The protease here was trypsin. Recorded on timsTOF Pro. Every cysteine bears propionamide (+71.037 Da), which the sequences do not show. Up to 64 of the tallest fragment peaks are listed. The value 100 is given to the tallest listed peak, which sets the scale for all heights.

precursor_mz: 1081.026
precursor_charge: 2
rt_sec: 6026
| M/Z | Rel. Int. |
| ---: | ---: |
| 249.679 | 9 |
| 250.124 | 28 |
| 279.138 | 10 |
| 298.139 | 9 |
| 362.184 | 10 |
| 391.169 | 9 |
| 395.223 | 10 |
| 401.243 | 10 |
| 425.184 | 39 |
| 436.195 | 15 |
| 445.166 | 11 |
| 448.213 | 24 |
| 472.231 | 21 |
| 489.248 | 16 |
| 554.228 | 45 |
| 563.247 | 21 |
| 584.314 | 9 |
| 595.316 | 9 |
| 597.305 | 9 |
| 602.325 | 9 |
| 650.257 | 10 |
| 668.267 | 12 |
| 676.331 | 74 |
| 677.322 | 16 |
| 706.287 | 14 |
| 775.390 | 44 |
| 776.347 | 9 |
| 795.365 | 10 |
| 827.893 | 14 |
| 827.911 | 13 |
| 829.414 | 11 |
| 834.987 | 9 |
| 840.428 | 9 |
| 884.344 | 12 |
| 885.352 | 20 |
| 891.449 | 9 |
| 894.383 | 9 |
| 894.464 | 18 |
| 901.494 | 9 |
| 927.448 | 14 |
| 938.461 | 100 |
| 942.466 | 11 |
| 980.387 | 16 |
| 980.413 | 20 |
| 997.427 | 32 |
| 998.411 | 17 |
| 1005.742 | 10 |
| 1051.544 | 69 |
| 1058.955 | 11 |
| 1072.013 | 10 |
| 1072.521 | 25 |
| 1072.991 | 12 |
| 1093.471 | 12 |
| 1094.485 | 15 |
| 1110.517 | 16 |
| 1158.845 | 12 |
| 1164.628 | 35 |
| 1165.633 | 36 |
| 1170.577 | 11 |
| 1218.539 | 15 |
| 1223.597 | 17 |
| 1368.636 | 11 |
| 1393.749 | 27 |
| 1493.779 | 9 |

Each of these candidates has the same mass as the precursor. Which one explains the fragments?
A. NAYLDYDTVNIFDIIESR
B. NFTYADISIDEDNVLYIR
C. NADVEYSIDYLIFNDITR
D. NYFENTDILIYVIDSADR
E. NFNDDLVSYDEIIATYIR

It's D: NYFENTDILIYVIDSADR. Matching the b and y ions to the spectrum gives 0 for A, 0 for B, 0 for C, 16 for D and 0 for E.

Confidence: very high
Annotation: 448.21: y4, 563.25: y5, 676.33: y6, 775.39: y7, 938.46: y8, 1051.54: y9, 1164.63: y10, 1493.78: y13, 942.47: y16^2, 425.18: b3, 554.23: b4, 668.27: b5, 884.34: b7, 997.43: b8, 1110.52: b9, 1223.60: b10, 650.26: b5-18, 980.39: b8-17, 1093.47: b9-17, 1368.64: b11-18, 250.12: a2, 1072.01: prec-18^2, 1072.52: prec-17^2, 1165.63: y10 isotope